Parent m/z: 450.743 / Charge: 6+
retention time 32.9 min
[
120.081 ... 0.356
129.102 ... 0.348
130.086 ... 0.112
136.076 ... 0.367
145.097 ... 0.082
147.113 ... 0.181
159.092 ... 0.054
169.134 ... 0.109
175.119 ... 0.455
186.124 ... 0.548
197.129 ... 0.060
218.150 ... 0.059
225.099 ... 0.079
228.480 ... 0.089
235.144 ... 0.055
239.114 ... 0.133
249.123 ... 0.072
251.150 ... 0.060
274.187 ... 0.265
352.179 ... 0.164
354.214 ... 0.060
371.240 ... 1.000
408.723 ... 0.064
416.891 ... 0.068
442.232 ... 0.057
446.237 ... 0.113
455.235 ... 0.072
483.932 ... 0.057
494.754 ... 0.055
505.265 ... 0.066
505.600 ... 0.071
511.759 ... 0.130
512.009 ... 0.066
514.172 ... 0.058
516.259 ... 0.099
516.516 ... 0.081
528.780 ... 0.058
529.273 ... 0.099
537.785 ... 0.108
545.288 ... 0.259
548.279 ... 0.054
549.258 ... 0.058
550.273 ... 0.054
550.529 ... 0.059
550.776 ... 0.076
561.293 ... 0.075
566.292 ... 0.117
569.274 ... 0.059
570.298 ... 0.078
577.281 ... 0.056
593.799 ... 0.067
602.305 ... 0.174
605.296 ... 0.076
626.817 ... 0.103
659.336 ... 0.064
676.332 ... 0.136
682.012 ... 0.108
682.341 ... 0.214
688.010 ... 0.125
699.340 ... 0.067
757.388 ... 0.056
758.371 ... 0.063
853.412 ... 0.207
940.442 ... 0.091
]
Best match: HTVVEHLVSHHSPQRTESPGIPVR
Match probability: 0.90
PTMs: none
Calculated mass: 2698.4052 Da
Share of listed intensity explained: 45%
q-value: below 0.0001
Protein's organism: Homo sapiens
Measured neutral mass: 2698.414 Da
Order not shown by the fragments: H1-T2, V3-E5, V8-H10, H11-S12, P13-S18, P19-I21
Identified fragments: 169.13 is internal-PV-CO; 175.12 is y1; 186.12 is y3^2+; 197.13 is internal-PV; 225.10 is internal-SH; 239.11 is b2; 251.15 is internal-HL; 274.19 is y2; 352.18 is b6^2+; 354.21 is y3-NH3; 371.24 is y3; 408.72 is b7^2+; 455.24 is b12^3+; 548.28 is b5-H2O; 561.29 is b10-H2O^2+; 566.29 is b5; 570.30 is b10^2+; 682.34 is b12^2+; 688.01 is b18^3+; 699.34 is internal-PQRTES

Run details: Organism of origin: Homo sapiens. Experimental condition: strain: HEK-293T; material: nuclear extract; extract: mNeonGreen-Trap immunoprecipitation. Protease: trypsin. Instrument and fragmentation method: Orbitrap Exploris 480, HCD.